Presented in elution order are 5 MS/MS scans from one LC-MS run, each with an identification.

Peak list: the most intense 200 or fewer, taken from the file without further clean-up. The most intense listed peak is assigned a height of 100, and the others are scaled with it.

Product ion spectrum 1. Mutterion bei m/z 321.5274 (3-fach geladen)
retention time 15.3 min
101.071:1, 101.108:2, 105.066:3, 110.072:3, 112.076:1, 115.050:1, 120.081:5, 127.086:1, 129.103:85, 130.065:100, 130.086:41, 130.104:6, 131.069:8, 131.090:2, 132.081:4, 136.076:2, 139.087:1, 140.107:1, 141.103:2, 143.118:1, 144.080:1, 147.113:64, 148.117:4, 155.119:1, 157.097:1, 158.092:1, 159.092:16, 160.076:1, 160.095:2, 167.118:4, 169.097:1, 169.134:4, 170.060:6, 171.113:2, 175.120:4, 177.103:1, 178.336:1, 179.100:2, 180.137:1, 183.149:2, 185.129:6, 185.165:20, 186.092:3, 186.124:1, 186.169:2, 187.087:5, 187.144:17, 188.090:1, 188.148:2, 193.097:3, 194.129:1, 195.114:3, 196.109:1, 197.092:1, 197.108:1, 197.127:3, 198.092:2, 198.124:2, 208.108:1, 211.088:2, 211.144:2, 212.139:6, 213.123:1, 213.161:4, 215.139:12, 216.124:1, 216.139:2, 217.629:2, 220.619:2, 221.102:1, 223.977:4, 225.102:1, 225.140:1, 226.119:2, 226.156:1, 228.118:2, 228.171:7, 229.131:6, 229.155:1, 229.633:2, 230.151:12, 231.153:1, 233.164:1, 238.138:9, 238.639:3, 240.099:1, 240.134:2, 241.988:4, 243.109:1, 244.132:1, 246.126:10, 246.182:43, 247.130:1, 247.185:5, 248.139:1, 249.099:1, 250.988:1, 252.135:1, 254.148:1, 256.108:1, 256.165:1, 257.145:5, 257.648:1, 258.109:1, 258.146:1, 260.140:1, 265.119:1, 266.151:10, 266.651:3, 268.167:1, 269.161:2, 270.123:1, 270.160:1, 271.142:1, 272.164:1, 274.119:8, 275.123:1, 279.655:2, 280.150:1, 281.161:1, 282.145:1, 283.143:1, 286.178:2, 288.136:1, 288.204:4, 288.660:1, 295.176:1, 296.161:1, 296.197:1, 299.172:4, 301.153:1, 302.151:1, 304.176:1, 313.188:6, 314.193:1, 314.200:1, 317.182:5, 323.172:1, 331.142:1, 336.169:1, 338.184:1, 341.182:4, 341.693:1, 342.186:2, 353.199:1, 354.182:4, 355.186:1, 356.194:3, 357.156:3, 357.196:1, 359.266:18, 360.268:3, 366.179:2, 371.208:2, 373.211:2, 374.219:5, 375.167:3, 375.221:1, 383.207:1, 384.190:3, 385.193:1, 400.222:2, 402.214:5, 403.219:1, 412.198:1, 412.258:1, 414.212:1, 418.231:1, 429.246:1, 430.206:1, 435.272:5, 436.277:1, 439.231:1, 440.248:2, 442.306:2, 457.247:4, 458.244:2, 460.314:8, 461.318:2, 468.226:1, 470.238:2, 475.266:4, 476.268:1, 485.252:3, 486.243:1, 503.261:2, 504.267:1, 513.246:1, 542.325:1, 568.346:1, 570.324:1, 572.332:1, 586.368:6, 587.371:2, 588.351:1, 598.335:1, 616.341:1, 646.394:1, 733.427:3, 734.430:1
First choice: TKSWTLVK, probability 0.99
Calculated mass: 961.5597 Da
Residues the ladder does not order: T1-K2
Matched peaks:
- 101.108: imm(K)
- 129.103: y1-H2O
- 130.086: y1-NH3
- 130.104: y1-H2O isotope
- 131.090: y1-NH3 isotope
- 147.113: y1
- 148.117: y1 isotope
- 180.137: y3++
- 212.139: b2-H2O
- 213.123: b2-NH3
- 228.171: y2-H2O
- 229.155: y2-NH3
- 230.151: b2
- 231.153: b2 isotope
- 246.182: y2
- 247.185: y2 isotope
- 252.135: b4++
- 299.172: b3-H2O
- 317.182: b3
- 357.156: internal SWT-H2O
- 359.266: y3
- 360.268: y3 isotope
- 375.167: internal SWT
- 400.222: b7-NH3++
- 402.214: internal KSW
- 403.219: internal KSW isotope
- 442.306: y4-H2O
- 460.314: y4
- 461.318: y4 isotope
- 475.266: a4
- 476.268: a4 isotope
- 485.252: b4-H2O
- 503.261: b4
- 504.267: b4 isotope
- 646.394: y5
- 733.427: y6
- 734.430: y6 isotope

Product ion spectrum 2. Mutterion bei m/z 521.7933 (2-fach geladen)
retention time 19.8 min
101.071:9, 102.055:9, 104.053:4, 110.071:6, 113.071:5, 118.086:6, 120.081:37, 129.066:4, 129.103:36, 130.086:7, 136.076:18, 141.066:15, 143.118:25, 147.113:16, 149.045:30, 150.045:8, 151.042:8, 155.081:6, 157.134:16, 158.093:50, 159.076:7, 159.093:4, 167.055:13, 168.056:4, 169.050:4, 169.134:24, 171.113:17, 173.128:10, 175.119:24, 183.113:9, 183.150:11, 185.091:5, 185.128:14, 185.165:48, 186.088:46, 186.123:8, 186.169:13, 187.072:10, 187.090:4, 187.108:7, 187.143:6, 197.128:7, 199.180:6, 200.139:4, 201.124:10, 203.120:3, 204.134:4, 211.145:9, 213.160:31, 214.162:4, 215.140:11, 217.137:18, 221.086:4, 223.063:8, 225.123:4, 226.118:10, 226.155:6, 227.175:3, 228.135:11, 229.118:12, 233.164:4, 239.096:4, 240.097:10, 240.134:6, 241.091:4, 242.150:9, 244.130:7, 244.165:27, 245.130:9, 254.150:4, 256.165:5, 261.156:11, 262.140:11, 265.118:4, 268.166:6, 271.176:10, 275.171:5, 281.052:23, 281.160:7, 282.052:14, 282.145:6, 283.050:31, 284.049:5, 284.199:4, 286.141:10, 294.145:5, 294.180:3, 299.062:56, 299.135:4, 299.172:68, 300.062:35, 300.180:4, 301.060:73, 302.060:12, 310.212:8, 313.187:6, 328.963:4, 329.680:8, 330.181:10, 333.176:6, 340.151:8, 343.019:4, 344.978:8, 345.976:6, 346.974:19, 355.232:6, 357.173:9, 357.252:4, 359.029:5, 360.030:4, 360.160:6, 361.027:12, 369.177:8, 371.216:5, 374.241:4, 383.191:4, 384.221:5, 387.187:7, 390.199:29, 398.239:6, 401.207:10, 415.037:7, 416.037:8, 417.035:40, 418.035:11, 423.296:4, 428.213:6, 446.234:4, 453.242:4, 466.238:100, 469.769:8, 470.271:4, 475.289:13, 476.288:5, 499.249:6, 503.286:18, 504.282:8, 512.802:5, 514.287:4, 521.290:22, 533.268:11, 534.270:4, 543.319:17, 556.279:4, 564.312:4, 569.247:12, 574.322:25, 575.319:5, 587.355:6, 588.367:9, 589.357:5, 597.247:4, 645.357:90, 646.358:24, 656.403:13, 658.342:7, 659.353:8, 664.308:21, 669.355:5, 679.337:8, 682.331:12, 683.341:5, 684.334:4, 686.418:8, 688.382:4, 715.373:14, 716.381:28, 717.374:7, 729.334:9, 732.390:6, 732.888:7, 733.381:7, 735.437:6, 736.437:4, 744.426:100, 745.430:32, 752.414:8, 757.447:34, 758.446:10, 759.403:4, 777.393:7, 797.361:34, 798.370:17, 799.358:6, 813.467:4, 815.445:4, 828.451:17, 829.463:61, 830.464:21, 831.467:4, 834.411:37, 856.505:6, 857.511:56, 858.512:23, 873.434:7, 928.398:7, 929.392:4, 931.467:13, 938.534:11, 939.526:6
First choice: ADVTLADIPK, probability 0.90
Calculated mass: 1041.5706 Da
Residues the ladder does not order: A1-D2, A6-D7
Matched peaks:
- 129.103: y1-H2O
- 130.086: y1-NH3
- 147.113: y1
- 159.076: a2
- 187.072: b2
- 226.155: y2-H2O
- 244.165: y2
- 286.141: b3
- 357.252: y3
- 369.177: b4-H2O
- 387.187: b4
- 543.319: y5
- 656.403: y6
- 757.447: y7
- 758.446: y7 isotope
- 856.505: y8
Probably co-isolated: NALVAALGADK (2+), giving b2 186.088, y2 262.140, b3 299.172, y3 333.176, y4 390.199, b4 398.239, y5 503.286, y6 574.322, y7 645.357, y8 744.426, y9 857.511

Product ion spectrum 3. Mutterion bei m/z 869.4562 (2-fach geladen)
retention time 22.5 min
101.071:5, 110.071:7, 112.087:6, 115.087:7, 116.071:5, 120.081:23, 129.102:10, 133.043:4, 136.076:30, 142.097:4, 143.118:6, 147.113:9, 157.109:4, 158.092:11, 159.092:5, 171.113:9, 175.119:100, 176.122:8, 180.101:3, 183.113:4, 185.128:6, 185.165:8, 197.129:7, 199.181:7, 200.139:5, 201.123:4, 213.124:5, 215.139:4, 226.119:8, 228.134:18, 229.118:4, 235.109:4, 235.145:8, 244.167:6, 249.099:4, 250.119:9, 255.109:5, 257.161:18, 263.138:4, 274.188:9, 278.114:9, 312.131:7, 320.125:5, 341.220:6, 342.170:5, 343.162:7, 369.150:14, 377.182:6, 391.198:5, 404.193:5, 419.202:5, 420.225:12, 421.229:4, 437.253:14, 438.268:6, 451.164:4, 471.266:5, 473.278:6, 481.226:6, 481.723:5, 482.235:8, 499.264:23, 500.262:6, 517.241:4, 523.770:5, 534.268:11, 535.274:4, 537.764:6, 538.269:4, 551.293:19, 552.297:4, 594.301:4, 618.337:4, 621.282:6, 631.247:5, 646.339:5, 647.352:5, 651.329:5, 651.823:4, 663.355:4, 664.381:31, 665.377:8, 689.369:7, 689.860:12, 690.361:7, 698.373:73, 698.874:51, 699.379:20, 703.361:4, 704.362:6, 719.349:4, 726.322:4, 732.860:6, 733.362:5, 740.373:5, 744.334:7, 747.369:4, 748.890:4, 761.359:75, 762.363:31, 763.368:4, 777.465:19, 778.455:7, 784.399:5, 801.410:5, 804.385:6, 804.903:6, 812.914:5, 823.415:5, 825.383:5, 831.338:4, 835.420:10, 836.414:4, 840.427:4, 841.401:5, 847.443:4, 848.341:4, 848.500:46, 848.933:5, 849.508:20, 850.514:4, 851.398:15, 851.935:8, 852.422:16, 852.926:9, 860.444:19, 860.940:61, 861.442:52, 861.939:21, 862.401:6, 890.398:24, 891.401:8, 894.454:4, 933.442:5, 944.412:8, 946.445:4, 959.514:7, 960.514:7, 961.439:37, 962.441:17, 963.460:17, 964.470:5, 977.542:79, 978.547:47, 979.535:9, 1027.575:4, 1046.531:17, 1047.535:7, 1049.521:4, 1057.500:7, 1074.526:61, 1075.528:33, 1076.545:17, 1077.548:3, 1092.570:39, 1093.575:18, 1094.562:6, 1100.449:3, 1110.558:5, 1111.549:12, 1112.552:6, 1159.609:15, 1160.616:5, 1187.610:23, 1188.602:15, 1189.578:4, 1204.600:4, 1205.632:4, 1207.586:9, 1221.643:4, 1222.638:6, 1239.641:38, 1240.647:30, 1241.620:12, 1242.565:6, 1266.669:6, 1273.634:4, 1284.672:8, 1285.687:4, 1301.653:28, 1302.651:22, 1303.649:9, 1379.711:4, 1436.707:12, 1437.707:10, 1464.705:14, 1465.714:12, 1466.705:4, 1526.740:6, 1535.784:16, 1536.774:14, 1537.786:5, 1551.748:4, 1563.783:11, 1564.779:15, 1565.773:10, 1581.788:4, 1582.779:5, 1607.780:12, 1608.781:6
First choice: IGGDRFDEAIINYVR, probability 0.90
Calculated mass: 1736.8846 Da
Residues the ladder does not order: none
Matched peaks:
- 112.087: imm(R-NH3)
- 120.081: imm(F)
- 136.076: imm(Y)
- 143.118: a2
- 157.109: y1-H2O
- 158.092: y1-NH3
- 171.113: b2
- 175.119: y1
- 176.122: y1 isotope
- 185.128: internal AI
- 200.139: a3
- 228.134: b3
- 235.145: internal YV-CO
- 250.119: internal NY-CO
- 257.161: y2-NH3
- 263.138: internal YV
- 274.188: y2
- 278.114: internal NY
- 341.220: internal IIN
- 343.162: b4
- 377.182: internal NYV
- 391.198: internal INY
- 419.202: internal DRF
- 420.225: y3-NH3
- 421.229: y3-NH3 isotope
- 437.253: y3
- 471.266: a5
- 481.226: b9++
- 481.723: b9++ isotope
- 482.235: b5-NH3
- 499.264: b5
- 534.268: y4-NH3
- 535.274: y4-NH3 isotope
- 537.764: b10++
- 538.269: b10++ isotope
- 551.293: y4
- 552.297: y4 isotope
- 594.301: b11++
- 618.337: a6
- 646.339: b6
- 647.352: y5-NH3
- 651.329: b12++
- 664.381: y5
- 689.369: y11-H2O++
- 689.860: y11-NH3++
- 690.361: y11-NH3++ isotope
- 698.373: y11++
- 698.874: y11++ isotope
- 699.379: y11++ 2nd isotope
- 732.860: b13++
- 733.362: a7
- 744.334: b7-NH3
- 747.369: y12-NH3++
- 761.359: b7
- 762.363: b7 isotope
- 763.368: b7 2nd isotope
- 777.465: y6
- 784.399: y13++
- 812.914: y14++
- 848.500: y7
- 849.508: y7 isotope
- 850.514: y7 2nd isotope
- 860.444: prec-H2O++
- 860.940: prec-NH3++
- 861.442: prec-NH3++ isotope
- 861.939: prec-NH3++ 2nd isotope
- 862.401: a8
- 890.398: b8
- 891.401: b8 isotope
- 933.442: a9
- 944.412: b9-NH3
- 961.439: b9
- 962.441: b9 isotope
- 977.542: y8
- 978.547: y8 isotope
- 1046.531: a10
- 1047.535: a10 isotope
- 1057.500: b10-NH3
- 1074.526: b10
- 1075.528: b10 isotope
- 1092.570: y9
- 1093.575: y9 isotope
- 1159.609: a11
- 1160.616: a11 isotope
- 1187.610: b11
- 1239.641: y10
- 1240.647: y10 isotope
- 1301.653: b12
- 1302.651: b12 isotope
- 1303.649: b12 2nd isotope
- 1464.705: b13
- 1465.714: b13 isotope
- 1466.705: b13 2nd isotope
- 1535.784: a14
- 1536.774: a14 isotope
- 1537.786: a14 2nd isotope
- 1563.783: b14
- 1564.779: b14 isotope
- 1565.773: b14 2nd isotope
- 1607.780: y14-NH3
- 1608.781: y14-NH3 isotope

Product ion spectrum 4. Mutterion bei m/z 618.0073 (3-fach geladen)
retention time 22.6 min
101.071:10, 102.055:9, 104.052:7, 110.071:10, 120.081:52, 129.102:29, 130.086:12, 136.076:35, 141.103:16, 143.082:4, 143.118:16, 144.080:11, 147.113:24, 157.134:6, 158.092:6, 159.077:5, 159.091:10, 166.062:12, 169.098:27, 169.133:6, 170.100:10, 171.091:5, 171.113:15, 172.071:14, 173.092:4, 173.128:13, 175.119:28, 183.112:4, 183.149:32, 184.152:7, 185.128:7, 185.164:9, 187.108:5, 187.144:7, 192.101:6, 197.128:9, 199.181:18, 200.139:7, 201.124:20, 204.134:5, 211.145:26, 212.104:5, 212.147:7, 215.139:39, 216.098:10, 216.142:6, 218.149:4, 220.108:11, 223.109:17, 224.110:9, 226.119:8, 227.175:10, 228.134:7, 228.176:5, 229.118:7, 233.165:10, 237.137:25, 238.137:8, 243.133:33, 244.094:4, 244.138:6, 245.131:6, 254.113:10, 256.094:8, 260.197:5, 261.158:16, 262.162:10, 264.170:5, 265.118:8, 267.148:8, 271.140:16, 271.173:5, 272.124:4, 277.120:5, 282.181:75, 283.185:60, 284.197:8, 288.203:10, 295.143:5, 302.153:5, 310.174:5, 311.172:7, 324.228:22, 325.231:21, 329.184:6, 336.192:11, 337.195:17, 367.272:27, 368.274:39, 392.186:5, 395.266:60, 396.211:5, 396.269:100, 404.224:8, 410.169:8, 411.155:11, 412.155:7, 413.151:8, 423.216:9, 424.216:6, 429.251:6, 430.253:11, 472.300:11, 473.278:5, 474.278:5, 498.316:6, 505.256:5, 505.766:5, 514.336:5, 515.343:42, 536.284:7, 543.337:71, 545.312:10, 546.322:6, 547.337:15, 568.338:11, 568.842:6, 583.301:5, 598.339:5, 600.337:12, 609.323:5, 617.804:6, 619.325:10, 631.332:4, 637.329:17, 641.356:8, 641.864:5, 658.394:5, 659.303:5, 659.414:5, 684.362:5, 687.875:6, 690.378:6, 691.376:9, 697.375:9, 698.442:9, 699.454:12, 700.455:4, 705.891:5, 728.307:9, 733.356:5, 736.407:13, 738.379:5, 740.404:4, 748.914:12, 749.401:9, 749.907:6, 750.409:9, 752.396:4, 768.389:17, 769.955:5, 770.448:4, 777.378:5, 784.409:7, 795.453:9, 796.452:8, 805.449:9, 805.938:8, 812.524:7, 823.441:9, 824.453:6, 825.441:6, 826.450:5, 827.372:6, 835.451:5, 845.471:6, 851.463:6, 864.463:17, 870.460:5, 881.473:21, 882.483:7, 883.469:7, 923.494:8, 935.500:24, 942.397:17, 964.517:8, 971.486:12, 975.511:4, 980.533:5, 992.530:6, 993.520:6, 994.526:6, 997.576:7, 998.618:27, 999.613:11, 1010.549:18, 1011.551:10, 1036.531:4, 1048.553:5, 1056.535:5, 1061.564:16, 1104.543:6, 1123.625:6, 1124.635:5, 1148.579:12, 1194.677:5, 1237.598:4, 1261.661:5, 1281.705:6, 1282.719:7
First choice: LELSQSALSQHLAWLR, probability 0.90
Calculated mass: 1851.0003 Da
Residues the ladder does not order: L1-E2, S4-Q5, S9-Q10, A13-W14
Matched peaks:
- 101.071: imm(Q)
- 102.055: imm(E)
- 110.071: imm(H)
- 158.092: y1-NH3
- 159.091: imm(W)
- 175.119: y1
- 215.139: a2
- 216.142: a2 isotope
- 243.133: b2
- 244.138: b2 isotope
- 271.173: y2-NH3
- 288.203: y2
- 545.312: y4
- 641.356: y11++
- 658.394: y5
- 748.914: y13++
- 795.453: y6
- 796.452: y6 isotope
- 805.449: y14++
- 825.441: b8-NH3
- 826.450: b8-NH3 isotope
- 992.530: y8-H2O
- 993.520: y8-NH3
- 994.526: y8-NH3 isotope
- 1010.549: y8
- 1011.551: y8 isotope
- 1123.625: y9
- 1124.635: y9 isotope
- 1194.677: y10
- 1281.705: y11
- 1282.719: y11 isotope

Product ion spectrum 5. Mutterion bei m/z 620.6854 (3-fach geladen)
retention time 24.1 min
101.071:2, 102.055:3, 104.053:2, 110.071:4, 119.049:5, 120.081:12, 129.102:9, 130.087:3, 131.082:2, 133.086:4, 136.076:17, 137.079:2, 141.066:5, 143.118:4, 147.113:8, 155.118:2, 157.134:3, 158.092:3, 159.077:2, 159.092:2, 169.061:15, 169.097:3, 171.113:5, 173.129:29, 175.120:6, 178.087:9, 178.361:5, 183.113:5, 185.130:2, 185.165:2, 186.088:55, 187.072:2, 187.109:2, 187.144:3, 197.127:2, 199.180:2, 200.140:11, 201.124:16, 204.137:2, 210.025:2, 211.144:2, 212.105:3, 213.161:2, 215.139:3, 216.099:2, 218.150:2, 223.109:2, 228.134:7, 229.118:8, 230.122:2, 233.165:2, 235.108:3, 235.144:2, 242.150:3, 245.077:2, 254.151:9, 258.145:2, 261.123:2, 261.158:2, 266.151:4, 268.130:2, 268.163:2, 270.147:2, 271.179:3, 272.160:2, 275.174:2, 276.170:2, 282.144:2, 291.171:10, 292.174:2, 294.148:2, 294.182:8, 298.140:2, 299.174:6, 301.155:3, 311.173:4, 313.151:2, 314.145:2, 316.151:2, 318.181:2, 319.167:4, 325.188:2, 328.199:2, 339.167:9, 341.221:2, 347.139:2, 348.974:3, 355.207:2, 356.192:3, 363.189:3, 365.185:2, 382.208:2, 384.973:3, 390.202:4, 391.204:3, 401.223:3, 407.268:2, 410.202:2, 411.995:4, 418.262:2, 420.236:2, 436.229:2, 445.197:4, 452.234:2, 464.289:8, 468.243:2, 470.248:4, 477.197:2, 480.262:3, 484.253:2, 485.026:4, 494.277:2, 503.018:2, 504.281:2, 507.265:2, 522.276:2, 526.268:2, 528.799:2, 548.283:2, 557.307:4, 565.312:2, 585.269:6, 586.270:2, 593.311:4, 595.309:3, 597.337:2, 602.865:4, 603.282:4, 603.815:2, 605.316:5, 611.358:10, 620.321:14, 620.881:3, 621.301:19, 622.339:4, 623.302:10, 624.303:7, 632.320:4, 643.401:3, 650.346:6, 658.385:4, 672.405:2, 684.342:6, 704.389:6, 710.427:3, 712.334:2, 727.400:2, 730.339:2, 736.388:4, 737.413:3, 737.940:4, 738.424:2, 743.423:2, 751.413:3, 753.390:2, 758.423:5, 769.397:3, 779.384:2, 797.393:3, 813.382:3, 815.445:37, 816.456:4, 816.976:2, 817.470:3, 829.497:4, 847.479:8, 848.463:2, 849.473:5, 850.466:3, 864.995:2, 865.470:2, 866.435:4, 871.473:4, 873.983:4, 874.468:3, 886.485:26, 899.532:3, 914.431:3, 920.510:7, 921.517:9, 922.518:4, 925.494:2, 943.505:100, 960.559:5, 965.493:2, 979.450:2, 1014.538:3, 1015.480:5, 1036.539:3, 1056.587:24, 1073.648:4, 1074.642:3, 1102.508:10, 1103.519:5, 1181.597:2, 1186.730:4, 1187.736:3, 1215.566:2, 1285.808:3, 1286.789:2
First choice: IDSAGMVLLIHLIEHAK, probability 0.90
Calculated mass: 1859.0339 Da
Residues the ladder does not order: A4-M6
Matched peaks:
- 102.055: imm(E)
- 104.053: imm(M)
- 110.071: imm(H)
- 129.102: y1-H2O
- 130.087: y1-NH3
- 147.113: y1
- 200.140: y2-H2O
- 201.124: a2
- 218.150: y2
- 229.118: b2
- 230.122: b2 isotope
- 298.140: b3-H2O
- 299.174: y5++
- 316.151: b3
- 355.207: y3
- 484.253: y4
- 597.337: y5
- 643.401: y11++
- 710.427: y6
- 769.397: b8-H2O
- 847.479: y7
- 848.463: b16-H2O++
- 865.470: y16-NH3++
- 873.983: y16++
- 960.559: y8
- 1073.648: y9
- 1074.642: y9 isotope
- 1186.730: y10
- 1187.736: y10 isotope
- 1285.808: y11
Probably co-isolated: SLSIEDISTTEVDGHTR (3+), giving y1 175.120, y4 470.248, y6 684.342, y7 813.382, y8 914.431, y9 1015.480, y10 1102.508

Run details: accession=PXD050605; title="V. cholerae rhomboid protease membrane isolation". The sample was taken from Vibrio cholerae O1 biovar El Tor str. N16961. Cells lysed by French Press, membranes pelleted by ultracentrifugation, SDS-PAGE gel cut into 10 bands, in-gel trypsin digestion, nanoLC-MS/MS on Orbitrap Fusion Lumos, data-dependent acquisition. The sample: strain: N16961; material: membrane fraction; fraction: gel band 10. The digesting enzyme was trypsin. Instrument for these spectra: Orbitrap Fusion Lumos.